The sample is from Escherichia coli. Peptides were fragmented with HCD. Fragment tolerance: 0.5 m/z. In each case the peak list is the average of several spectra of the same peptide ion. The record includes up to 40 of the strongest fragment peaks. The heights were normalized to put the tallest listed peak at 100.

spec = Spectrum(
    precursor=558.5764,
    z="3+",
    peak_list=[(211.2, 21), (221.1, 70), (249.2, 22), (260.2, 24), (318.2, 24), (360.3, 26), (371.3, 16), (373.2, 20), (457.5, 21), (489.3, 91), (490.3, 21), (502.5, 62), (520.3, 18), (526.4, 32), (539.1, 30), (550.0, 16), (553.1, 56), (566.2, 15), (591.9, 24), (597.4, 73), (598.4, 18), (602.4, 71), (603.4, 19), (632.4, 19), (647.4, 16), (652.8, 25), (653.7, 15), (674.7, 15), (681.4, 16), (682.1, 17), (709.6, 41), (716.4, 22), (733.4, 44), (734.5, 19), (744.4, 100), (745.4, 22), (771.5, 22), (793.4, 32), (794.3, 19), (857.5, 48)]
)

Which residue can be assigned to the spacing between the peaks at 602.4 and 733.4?
A difference of 131.0 is observed; it matches methionine (M), residue mass 131.0.

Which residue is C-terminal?
Arginine [R].

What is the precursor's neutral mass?
M = (m/z − 1.00728) × 3 = 1672.707 Da.

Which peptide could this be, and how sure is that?
TFSDDVEM[Oxidation]MLEANR
Estimated confidence: 0.95

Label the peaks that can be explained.
221.1 -> a2; 249.2 -> b2; 318.2 -> b3-18; 360.3 -> y3; 489.3 -> y4; 490.3 -> y4 isotope; 566.2 -> b5; 602.4 -> y5; 603.4 -> y5 isotope; 716.4 -> y6-17; 733.4 -> y6; 734.5 -> y6 isotope

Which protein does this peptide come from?
Argininosuccinate synthase (argG, P0A6E4), residues 253 to 266.

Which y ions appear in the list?
y3, y4, y5 and y6.

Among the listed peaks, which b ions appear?
b2 and b5.

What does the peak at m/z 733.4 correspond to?
The ion y6 accounts for m/z 733.4: the last 6 residues (MLEANR), charge 1+.